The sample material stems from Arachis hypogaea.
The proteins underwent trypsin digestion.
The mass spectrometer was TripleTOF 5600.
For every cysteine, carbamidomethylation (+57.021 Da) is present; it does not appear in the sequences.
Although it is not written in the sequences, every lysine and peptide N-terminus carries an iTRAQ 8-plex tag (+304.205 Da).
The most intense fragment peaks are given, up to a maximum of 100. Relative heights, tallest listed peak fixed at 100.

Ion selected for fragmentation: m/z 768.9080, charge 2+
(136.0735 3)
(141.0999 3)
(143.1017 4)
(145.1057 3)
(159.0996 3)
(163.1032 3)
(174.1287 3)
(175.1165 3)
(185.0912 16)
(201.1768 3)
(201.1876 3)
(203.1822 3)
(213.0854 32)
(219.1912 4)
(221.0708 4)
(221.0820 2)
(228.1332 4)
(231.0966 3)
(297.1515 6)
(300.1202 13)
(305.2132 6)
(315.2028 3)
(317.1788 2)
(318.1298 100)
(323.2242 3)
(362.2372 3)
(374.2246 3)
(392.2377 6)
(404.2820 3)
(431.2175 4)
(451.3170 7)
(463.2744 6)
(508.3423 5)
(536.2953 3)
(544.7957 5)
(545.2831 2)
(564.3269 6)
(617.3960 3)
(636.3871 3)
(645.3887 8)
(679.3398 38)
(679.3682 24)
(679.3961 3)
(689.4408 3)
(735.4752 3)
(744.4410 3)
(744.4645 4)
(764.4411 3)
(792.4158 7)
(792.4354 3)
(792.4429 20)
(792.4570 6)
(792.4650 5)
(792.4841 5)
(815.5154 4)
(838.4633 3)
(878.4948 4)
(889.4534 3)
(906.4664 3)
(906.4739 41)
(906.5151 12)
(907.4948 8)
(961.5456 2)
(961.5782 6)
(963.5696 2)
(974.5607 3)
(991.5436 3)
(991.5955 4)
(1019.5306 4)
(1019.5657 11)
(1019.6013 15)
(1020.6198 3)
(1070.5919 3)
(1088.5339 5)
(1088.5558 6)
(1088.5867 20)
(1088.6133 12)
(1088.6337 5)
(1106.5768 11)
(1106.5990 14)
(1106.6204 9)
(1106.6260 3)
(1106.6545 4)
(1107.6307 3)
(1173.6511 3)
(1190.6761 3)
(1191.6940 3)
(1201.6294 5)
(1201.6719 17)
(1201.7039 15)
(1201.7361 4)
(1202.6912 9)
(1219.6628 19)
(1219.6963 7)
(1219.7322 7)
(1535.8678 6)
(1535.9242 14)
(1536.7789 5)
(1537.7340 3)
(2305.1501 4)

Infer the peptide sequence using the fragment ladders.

Given a precursor m/z of 768.9080 and a charge of 2+, the neutral mass equals 1535.801 Da.

b series read N-terminus first; origin at a proton (1.007):
b1 392.2377: +391.2304 = S with the terminal +304.21
b2 463.2744: +71.0367 = A
b3 564.3269: +101.0525 = T
b4 679.3682: +115.0413 = D
b5 792.4429: +113.0747 = L/I
b6 906.4739: +114.0310 = N
b7 1019.5657: +113.0918 = L/I
b8 1106.5990: +87.0333 = S
b9 1219.6963: +113.0973 = L/I
MH+ minus water minus the last b ion: 299.10 = a gap, left open

Result: SATDLNLSL[299.10], incomplete where a mass is shown. Any L could be I.

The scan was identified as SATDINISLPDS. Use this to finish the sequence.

Gap 299.10 -> PDS (299.112)
Total: 1535.799 Da calculated, 1535.801 Da from the precursor.

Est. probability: 99%
Explained peaks:
m/z 300.12: y3-H2O+
m/z 305.21: intact tag
m/z 318.13: y3+
m/z 392.24: b1+
m/z 431.22: y4+
m/z 463.27: b2+
m/z 564.33: b3+
m/z 679.37: b4+
m/z 764.44: a5+
m/z 792.44: b5+
m/z 889.45: b6-NH3+
m/z 906.47: b6+
m/z 1019.57: b7+
m/z 1088.59: b8-H2O+
m/z 1106.60: b8+
m/z 1191.69: a9+
m/z 1201.67: b9-H2O+
m/z 1219.70: b9+